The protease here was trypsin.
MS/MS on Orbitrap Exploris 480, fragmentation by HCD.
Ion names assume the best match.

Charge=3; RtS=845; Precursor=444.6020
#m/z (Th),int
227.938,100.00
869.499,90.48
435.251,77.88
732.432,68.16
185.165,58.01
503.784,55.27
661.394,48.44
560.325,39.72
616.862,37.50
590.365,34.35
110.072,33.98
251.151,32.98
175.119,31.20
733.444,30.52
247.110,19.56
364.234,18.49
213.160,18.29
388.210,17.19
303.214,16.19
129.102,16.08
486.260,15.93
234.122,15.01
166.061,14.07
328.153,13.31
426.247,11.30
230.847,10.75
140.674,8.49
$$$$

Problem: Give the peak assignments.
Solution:
110.07	Imm-H
175.12	y1
185.17	a2
213.16	b2
251.15	int(LH)
303.21	y2
364.23	int(LLH)
388.21	int(LHH)
426.25	y8-H2O++
435.25	y8++
503.78	y9++
560.33	y10++
590.37	y5
616.86	y11++
661.39	y6
732.43	y7
869.50	y8

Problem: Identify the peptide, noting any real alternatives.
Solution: VLLHHAASTVKR 99%